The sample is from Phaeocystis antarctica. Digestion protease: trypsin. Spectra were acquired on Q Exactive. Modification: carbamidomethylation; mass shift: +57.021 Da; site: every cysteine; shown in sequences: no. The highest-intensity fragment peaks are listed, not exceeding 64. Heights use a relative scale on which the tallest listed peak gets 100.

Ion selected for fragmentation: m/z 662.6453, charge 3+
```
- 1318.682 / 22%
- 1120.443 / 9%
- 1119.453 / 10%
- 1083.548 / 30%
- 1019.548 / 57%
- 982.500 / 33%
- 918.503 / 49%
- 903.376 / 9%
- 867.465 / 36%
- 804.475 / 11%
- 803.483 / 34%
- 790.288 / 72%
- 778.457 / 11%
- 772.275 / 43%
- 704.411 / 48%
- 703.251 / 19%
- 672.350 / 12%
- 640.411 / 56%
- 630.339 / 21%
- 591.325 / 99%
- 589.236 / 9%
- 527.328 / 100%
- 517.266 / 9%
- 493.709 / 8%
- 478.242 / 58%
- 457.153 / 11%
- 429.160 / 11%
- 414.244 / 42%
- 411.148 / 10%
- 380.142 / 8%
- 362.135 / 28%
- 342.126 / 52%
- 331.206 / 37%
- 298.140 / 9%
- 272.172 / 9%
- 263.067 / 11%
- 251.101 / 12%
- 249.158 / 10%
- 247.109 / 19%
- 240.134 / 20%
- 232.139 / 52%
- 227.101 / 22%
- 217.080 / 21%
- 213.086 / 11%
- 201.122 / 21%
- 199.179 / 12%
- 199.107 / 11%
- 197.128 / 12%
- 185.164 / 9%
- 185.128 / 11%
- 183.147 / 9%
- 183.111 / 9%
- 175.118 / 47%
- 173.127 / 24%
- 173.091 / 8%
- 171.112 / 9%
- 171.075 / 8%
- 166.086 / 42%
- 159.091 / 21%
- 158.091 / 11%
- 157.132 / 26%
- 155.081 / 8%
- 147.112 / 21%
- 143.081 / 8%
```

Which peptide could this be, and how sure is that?
VM(ox)DPEDSITDYLLM(ox)VGR (confident)

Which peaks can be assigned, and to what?
| m/z | ion |
|---|---|
| 175.118 | y1 +R |
| 232.139 | y2 +G |
| 331.206 | y3 +V |
| 478.242 | y4 +M(ox) |
| 591.325 | y5 +L |
| 704.411 | y6 +L |
| 867.465 | y7 +Y |
| 982.500 | y8 +D |
| 1083.548 | y9 +T |
| 247.109 | b2 +VM(ox) |
| 362.135 | b3 +D |
| 703.251 | b6 +PED |
| 790.288 | b7 +S |
| 903.376 | b8 +I |
| 1119.453 | b10 +TD |
| 158.091 | y1-NH3 |
| 414.244 | y4-CH4SO |
| 527.328 | y5-CH4SO |
| 640.411 | y6-CH4SO |
| 918.503 | y8-CH4SO |
| 1019.548 | y9-CH4SO |
| 183.111 | b2-CH4SO |
| 298.140 | b3-CH4SO |
| 772.275 | b7-H2O |
| 173.127 | SI-CO internal |
| 199.107 | PE-CO internal |
| 201.122 | SI internal |
| 213.086 | DP internal |
| 217.080 | TD internal |
| 227.101 | PE internal |
| 263.067 | M(ox)D internal |
| 342.126 | DPE internal |
| 380.142 | TDY internal |
| 429.160 | PEDS internal |
| 457.153 | DPED internal |